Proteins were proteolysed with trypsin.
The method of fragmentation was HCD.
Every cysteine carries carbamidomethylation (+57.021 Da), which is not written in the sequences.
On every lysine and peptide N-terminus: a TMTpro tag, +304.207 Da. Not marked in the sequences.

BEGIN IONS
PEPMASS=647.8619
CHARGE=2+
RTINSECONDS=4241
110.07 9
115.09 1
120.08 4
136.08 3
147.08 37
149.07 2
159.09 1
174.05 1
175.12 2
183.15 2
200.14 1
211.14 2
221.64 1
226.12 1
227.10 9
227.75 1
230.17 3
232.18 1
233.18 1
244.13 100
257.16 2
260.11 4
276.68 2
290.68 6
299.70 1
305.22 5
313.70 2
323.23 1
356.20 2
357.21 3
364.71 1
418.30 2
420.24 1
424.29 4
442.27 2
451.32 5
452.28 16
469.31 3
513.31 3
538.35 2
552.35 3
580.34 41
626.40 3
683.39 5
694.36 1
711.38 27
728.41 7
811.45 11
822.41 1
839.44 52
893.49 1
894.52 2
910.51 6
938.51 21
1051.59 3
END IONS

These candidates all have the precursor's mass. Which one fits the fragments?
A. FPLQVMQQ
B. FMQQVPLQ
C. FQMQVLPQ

Answer: C (FQMQVLPQ). Matched b and y ion counts: 2 for A, 6 for B and 9 for C.

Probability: 99%
Ions assigned:
120.08	immonium F
147.08	y1
183.15	int. LP-CO
211.14	int. LP
226.12	y2-H2O
227.10	y2-NH3
244.13	y2
260.11	int. QM
305.22	tag ion
357.21	y3
424.29	a1
452.28	b1
552.35	a2
580.34	b2
683.39	a3
694.36	b3-NH3
711.38	b3
811.45	a4
822.41	b4-NH3
839.44	b4
910.51	a5
938.51	b5
1051.59	b6